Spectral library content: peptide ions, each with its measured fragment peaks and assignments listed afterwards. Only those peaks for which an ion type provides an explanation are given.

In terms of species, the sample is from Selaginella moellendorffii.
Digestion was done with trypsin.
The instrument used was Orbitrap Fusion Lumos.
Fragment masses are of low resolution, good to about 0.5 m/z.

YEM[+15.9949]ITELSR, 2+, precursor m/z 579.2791
433.35 28 y7^2+
440.36 29 b3
504.50 33 y4
553.43 43 b4
605.41 70 y5
718.59 67 y6
865.62 100 y7
866.63 49 y7 isotope
Probability: 0.95

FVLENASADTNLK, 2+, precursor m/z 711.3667
532.15 16 y10^2+
588.56 27 y11^2+
590.63 14 y5
657.49 17 b6-17
661.58 16 y6
702.78 100 prec-18^2+
748.58 43 y7
749.65 12 y7 isotope
804.58 25 a8
819.50 20 y8
933.68 29 y9
1062.73 29 y10
1175.85 23 y11
Probability: 0.99

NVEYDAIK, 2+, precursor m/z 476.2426
186.16 10 a2
214.15 11 b2
343.23 3 b3
369.78 5 y6^2+
591.55 22 y5-18
609.48 10 y5
610.49 3 y5 isotope
692.48 4 b6
720.51 4 y6-18
738.49 100 y6
739.50 35 y6 isotope
Probability: 0.90